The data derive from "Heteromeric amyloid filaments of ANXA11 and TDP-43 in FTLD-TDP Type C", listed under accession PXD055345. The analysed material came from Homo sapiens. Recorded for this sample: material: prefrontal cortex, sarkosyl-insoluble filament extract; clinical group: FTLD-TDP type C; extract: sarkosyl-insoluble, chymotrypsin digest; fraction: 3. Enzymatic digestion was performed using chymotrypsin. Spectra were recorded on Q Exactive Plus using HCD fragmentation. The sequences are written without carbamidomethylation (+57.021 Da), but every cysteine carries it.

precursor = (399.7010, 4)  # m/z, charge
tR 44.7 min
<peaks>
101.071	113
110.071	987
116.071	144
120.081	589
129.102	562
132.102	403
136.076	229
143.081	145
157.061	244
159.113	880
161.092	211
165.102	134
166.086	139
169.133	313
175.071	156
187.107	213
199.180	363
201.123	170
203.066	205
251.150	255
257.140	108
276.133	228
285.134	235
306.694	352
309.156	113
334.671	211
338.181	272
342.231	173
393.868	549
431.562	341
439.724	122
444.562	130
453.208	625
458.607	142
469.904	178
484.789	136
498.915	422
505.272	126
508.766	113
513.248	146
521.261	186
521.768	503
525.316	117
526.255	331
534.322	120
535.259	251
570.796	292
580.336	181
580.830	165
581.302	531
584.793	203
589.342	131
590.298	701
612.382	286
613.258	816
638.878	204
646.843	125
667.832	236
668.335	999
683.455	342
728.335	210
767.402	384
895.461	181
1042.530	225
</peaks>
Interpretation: TSDLHFQVSKDRY
Assignment confidence: 99%
Mods: none | Formula: C70H106N20O23 | Theoretical neutral mass: 1594.7740 Da | Error: +0.6 ppm | Matched intensity: 58% | Bonds covered: 11 of 12 | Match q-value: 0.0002 | Organism: Homo sapiens | Measured neutral mass: 1594.775 Da | Residues whose order the peaks leave open: R12-Y13
Ions assigned: Q immonium 101.071, H immonium 110.071, F immonium 120.081, Y immonium 136.076, VS-CO internal 159.113, a2 161.092, SD-CO internal 175.071, VS internal 187.107, SD internal 203.066, LH internal 251.150, HF-CO internal 257.140, FQ internal 276.133, HF internal 285.134, y5^2 334.671, y2 338.181, y9^3 393.868, y10^3 431.562, y7-NH3^2 439.724, y3 453.208, y11^3 469.904, y12^3 498.915, DLHF internal 513.248, y8^2 521.768, y4 581.302, y9^2 590.298, y10^2 646.843, y5 668.335, y6 767.402, y7 895.461, y8 1042.530